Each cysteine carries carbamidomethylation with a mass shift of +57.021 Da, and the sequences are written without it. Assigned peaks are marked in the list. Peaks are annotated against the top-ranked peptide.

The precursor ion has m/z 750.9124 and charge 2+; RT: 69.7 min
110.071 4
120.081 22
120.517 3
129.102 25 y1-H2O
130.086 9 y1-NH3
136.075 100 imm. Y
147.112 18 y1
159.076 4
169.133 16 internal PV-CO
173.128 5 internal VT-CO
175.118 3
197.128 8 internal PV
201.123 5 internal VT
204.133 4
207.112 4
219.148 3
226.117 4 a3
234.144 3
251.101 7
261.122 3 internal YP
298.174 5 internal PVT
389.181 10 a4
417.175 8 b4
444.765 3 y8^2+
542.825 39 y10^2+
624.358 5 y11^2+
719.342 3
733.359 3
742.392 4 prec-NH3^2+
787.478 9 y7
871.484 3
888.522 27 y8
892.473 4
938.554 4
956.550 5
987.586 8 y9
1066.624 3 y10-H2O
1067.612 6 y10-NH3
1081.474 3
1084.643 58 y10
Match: [Gln->pyro-Glu]-QAAYPVTSLRQGVK
Match confidence: 0.90
Modified residues: cyclisation to pyroglutamate on the N-terminus
Chemical formula: C67H109N19O20
Calculated mass: 1499.8096 Da
Share of listed intensity explained: 82%
Backbone bonds with an ion: 6 of 13
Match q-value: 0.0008
Measured neutral mass: 1499.810 Da
Order not shown by the fragments: Q1-A3, S8-V13

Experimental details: Experimental condition: organism: Homo sapiens; material: dental calculus (archaeological). Digested with trypsin. The measurements used Q Exactive Plus as the mass spectrometer and HCD for fragmentation.